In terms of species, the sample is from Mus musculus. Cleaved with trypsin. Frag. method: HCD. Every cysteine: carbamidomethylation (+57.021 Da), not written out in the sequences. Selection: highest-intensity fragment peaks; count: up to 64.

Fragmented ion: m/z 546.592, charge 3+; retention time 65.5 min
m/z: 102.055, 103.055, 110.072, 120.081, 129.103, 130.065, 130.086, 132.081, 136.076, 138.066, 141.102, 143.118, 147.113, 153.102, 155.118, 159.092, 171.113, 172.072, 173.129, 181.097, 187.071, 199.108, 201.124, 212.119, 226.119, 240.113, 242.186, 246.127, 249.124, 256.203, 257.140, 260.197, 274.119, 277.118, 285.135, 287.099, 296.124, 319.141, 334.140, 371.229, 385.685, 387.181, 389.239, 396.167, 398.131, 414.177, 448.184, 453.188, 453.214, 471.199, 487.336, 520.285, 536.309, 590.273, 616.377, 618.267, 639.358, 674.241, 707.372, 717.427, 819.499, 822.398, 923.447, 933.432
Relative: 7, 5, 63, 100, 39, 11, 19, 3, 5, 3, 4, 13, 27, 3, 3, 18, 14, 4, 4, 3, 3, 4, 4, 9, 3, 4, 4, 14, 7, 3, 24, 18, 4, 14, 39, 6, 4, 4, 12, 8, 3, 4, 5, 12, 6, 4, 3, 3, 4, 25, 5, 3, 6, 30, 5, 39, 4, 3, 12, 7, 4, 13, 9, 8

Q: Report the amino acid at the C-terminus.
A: K (lysine).

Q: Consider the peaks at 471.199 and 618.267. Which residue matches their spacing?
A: Measured gap 147.068 versus residue mass 147.068: a match to phenylalanine (F).

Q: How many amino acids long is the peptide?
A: The peptide is 14 residues long.

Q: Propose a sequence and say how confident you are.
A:
1. HFEGFPTDGNFELK, probability 99%

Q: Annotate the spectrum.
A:
imm E: 102.055
imm H: 110.072
imm F: 120.081
y1-H2O: 129.103
y1-NH3: 130.086
y1: 147.113
internal PT-CO: 171.113
internal GN: 172.072
internal PT-H2O: 181.097
internal EG: 187.071
internal PT: 199.108
y2-H2O: 242.186
internal FE-CO: 249.124
a2: 257.140
y2: 260.197
internal FE: 277.118
b2: 285.135
internal DGN: 287.099
internal GNF: 319.141
internal FEG: 334.140
y3-H2O: 371.229
y3: 389.239
b3-H2O: 396.167
b3: 414.177
internal GNFE: 448.184
b4-H2O: 453.188
b4: 471.199
y4: 536.309
a5: 590.273
b5: 618.267
y6: 707.372
y7: 822.398
y8: 923.447

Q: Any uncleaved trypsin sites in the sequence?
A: The peptide contains none.

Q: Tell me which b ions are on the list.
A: b2, b3, b4 and b5.